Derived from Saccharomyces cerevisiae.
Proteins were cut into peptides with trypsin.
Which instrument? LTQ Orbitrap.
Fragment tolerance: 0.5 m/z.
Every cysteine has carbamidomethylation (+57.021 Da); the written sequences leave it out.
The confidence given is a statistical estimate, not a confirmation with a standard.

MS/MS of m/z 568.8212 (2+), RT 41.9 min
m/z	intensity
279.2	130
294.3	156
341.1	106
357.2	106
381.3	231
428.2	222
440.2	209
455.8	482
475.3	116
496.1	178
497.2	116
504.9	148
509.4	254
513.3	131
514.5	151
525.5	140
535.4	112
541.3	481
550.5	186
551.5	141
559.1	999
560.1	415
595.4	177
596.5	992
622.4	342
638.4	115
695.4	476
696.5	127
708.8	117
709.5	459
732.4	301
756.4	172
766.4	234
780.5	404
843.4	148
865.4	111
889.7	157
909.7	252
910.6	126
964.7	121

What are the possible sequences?
  AGVEAISQSLR[+6.0201] (prob. 0.99)

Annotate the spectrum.
y2 at 294.3 | y3 at 381.3 | y4 at 509.4 | y5 at 596.5 | y6 at 709.5 | y7 at 780.5 | y8 at 909.7 | y9^2+ at 504.9 | b4 at 357.2 | b5 at 428.2 | b6 at 541.3 | b8 at 756.4 | b9 at 843.4 | a6 at 513.3 | y8 M+1 at 910.6

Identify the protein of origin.
Proteasome subunit alpha type-6 (PRE5, P40302), residues 192 to 202.

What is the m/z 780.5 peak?
m/z 780.5 is due to y7, that is, the last 7 residues (AISQSLR), charge 1+.